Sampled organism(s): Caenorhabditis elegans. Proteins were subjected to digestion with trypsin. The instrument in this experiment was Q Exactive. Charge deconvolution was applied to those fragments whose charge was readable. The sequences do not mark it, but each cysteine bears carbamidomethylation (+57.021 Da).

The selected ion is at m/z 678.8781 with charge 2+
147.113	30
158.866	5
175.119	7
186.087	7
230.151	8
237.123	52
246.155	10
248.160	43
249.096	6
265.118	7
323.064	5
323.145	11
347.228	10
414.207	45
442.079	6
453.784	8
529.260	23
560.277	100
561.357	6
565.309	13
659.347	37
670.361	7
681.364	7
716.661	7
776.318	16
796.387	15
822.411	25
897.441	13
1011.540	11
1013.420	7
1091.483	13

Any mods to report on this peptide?
Yes - deamidation on N8.

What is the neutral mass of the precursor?
Computed: 1355.742 Da. Method: (m/z − 1.00728) × 2.

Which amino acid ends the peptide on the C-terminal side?
K, that is, lysine.

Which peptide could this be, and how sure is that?
RAADGPIN[Deamidated]TIVTK (0.98)

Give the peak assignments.
y_1 +K 147.113
y_2 +T 248.160
y_3 +V 347.228
y_5 +TI 561.357
y_11²⁺ 565.309
b_4 414.207
b_7 +GPI 681.364
b_8 +N[Deamidated] 796.387
b_9 +T 897.441
y_2-H2O 230.151
precursor-NH3²⁺ 670.361

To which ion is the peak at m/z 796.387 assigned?
For m/z 796.387, the assignment is b_8: the first 8 residues (RAADGPIN), charge 1+.